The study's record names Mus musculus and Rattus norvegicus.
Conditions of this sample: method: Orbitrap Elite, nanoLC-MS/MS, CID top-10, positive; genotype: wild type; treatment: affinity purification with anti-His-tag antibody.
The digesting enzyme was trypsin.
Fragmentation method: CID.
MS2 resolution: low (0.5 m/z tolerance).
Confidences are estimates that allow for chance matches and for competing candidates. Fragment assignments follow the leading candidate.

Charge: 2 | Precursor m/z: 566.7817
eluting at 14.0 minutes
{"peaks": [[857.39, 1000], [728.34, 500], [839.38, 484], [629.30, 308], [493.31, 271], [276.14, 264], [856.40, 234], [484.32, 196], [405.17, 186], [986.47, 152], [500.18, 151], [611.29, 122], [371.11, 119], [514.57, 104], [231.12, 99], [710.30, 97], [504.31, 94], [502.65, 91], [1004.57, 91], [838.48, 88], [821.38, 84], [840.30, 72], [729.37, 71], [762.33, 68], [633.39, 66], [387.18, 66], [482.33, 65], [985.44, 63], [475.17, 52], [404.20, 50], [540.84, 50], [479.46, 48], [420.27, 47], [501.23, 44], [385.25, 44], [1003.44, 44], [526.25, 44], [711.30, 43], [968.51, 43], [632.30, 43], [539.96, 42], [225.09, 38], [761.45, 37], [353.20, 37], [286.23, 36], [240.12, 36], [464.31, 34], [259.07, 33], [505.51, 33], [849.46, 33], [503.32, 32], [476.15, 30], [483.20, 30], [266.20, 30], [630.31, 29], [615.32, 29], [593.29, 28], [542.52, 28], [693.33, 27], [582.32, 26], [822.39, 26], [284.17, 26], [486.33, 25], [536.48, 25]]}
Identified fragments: 284.17 y2 | 371.11 y3 | 500.18 y4 | 629.30 y5 | 728.34 y6 | 857.39 y7 | 985.44 y8 | 493.31 y8^2+ | 276.14 b2 | 405.17 b3 | 504.31 b4 | 633.39 b5 | 762.33 b6 | 849.46 b7 | 986.47 b8 | 266.20 y2-18 | 353.20 y3-18 | 611.29 y5-18 | 710.30 y6-18 | 839.38 y7-18 | 484.32 y8-18^2+ | 259.07 b2-17 | 387.18 b3-18 | 486.33 b4-18 | 615.32 b5-18 | 821.38 a7 | 501.23 y4 isotope | 505.51 b4 isotope | 630.31 y5 isotope | 729.37 y6 isotope
Sequence: FKQ(deam)VEESHK
How sure: 99%
Chemical formula: C50H77N13O17
Calculated monoisotopic mass: 1131.5560 Da
Mass error: -6.3 ppm
Bonds covered: 8 of 8
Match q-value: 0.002
Neutral mass: 1131.549 Da